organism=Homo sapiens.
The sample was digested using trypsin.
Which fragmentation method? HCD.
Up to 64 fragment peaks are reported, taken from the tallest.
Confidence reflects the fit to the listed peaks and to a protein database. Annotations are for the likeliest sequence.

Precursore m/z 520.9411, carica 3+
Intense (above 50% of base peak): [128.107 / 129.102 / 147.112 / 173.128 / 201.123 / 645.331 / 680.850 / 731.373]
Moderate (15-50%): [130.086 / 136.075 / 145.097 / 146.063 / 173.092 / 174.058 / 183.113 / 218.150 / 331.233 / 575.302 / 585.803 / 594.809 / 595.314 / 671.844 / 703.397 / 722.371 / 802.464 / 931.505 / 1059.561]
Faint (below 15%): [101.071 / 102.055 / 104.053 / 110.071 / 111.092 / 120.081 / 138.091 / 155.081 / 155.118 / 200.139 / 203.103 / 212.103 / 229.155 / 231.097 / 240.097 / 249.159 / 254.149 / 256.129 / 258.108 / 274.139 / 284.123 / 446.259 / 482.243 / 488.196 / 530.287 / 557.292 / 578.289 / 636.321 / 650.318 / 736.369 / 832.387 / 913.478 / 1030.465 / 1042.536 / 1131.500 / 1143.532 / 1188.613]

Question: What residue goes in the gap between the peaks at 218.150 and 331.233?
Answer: Observed 113.083, residue mass 113.084, matched to leucine or isoleucine (L/I).

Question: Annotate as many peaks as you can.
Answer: 147.112 (y1+) | 218.150 (y2+) | 331.233 (y3+) | 446.259 (y4+) | 575.302 (y5+) | 703.397 (y6+) | 802.464 (y7+) | 931.505 (y8+) | 1059.561 (y9+) | 530.287 (y9++) | 1188.613 (y10+) | 594.809 (y10++) | 645.331 (y11++) | 680.850 (y12++) | 731.373 (y13++) | 201.123 (b2+) | 129.102 (y1-H2O+) | 130.086 (y1-NH3+) | 200.139 (y2-H2O+) | 557.292 (y5-H2O+) | 1042.536 (y9-NH3+) | 585.803 (y10-H2O++) | 636.321 (y11-H2O++) | 671.844 (y12-H2O++) | 722.371 (y13-H2O++) | 183.113 (b2-H2O+) | 254.149 (b3-H2O+) | 173.128 (a2+) | 145.097 (int. TA-CO) | 155.081 (int. TA-H2O) | 173.092 (int. TA) | 203.103 (int. TE-CO) | 231.097 (int. TE) | 240.097 (int. EQ-H2O) | 256.129 (int. TAT-H2O) | 258.108 (int. EQ) | 274.139 (int. TAT) | 488.196 (int. TEQE) | 101.071 (immonium Q) | 102.055 (immonium E) | 595.314 (y10++ iso1)

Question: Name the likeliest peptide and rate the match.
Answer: VTATEQEVKEDIAK (prob. 0.99)

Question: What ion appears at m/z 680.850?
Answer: The m/z 680.850 peak is y12++, meaning the last 12 residues (ATEQEVKEDIAK), charge 2+.

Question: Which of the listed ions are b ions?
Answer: b2.

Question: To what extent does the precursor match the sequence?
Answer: The m/z should be 520.9420 in theory, so the error is -1.8 ppm.